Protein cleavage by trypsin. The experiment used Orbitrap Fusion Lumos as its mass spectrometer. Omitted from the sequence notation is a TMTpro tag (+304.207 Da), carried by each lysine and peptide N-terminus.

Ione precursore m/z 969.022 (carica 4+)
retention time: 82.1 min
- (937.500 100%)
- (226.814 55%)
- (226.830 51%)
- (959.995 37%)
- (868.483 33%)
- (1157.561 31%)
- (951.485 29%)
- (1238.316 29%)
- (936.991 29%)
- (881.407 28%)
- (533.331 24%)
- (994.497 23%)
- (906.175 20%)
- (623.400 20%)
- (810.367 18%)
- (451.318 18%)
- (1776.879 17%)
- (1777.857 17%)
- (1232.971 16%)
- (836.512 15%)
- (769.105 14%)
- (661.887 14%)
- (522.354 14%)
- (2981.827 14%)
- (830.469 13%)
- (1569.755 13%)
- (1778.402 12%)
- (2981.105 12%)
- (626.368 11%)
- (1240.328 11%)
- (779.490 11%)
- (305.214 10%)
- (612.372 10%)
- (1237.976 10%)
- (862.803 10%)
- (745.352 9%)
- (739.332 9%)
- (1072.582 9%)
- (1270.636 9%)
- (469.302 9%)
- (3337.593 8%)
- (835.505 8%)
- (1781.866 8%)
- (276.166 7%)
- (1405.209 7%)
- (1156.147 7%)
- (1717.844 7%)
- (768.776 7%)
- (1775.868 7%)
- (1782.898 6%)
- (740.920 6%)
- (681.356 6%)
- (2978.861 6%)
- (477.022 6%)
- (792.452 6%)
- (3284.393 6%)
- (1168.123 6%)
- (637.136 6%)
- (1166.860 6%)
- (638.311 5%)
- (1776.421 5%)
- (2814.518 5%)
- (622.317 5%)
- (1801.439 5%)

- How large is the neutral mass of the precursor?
  Neutral mass: 3872.059 Da; formula: (m/z − 1.00728) × 4.

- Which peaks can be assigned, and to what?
  y2 +TR	276.166
y6	739.332
y7 +A	810.367
y8 +A	881.407
y9 +L	994.497
y10 +Y	1157.561
y11 +I	1270.636
y14 +ANN	1569.755
b3^2 +KAE	469.302
b4^2 +Q	533.331
b5^2 +W	626.368
b6^2 +A	661.887
b8^2 +TG	740.920
b12^3	768.776
b13^3 +A	792.452
b14^3 +N	830.469
b15^3 +N	868.483
b16^3 +I	906.175
whole tag	305.214
b12^3 13C	769.105

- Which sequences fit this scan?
  1. KAEQWATGLKYDANNIYLAANYGETR | 0.99

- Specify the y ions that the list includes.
  y2, y6, y7, y8, y9, y10, y11 and y14.